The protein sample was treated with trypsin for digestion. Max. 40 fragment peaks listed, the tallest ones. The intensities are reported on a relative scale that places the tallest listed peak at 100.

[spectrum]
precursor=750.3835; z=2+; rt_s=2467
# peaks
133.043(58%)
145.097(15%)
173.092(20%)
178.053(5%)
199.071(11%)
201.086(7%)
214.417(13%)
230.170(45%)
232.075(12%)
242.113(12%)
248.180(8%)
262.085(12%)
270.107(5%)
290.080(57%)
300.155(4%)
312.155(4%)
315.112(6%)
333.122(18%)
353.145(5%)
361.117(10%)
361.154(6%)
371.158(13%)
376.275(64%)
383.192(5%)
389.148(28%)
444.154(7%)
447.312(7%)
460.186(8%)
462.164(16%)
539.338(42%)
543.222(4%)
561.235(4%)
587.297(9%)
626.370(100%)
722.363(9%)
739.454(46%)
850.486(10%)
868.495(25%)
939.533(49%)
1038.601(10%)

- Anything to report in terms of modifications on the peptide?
  Yes. Reportable: carbamidomethylation on C3 and a TMT 6/10/11-plex tag on K11.

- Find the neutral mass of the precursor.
  1498.752 Da; that is (m/z − 1.00728) times 2.

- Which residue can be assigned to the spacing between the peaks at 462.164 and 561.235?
  Between the peaks lies a gap of 99.071, matching valine (V), for which the residue mass is 99.068.

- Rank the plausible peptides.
  TAC(cam)EVAEISYK(tmt) (high)

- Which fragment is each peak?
  376.275  y_1
539.338  y_2
626.370  y_3
739.454  y_4
868.495  y_5
939.533  y_6
1038.601  y_7
173.092  b_2
333.122  b_3
462.164  b_4
561.235  b_5
850.486  y_5-H2O
315.112  b_3-H2O
444.154  b_4-H2O
543.222  b_5-H2O
145.097  a_2
201.086  internal AE
232.075  internal AC(cam)
262.085  internal C(cam)E-CO
290.080  internal C(cam)E
300.155  internal EVA
361.117  internal AC(cam)E
389.148  internal C(cam)EV
460.186  internal AC(cam)EV
133.043  imm. C(cam)
230.170  tag ion